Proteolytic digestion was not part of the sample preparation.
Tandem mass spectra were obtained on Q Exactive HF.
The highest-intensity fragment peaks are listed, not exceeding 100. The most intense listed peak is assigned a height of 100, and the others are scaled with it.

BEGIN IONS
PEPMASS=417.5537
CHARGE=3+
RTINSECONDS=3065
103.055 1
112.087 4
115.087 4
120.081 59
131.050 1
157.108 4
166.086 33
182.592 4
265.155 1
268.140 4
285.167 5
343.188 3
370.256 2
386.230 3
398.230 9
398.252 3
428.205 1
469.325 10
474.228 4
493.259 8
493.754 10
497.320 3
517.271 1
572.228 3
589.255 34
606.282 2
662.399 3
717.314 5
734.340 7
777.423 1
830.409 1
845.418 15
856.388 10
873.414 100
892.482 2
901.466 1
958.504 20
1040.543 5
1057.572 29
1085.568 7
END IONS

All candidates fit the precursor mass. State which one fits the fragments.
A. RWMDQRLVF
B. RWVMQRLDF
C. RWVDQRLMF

Best fit: A
The matched b and y ions number 11 for A, 3 for B and 3 for C.

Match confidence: firm
Ions assigned: 873.414 is b6; 120.081 is imm(F); 589.255 is b4; 166.086 is y1; 1057.572 is a8; 845.418 is a6; 856.388 is b6-NH3; 493.754 is b7++; 1085.568 is b8; 717.314 is b5; 285.167 is internal-QR; 112.087 is imm(R-NH3); 474.228 is b3; 398.252 is internal-QRL; 572.228 is b4-NH3; 343.188 is b2; 497.320 is internal-QRLV; 662.399 is y5; 777.423 is y6; 428.205 is b6-H2O++; 265.155 is y2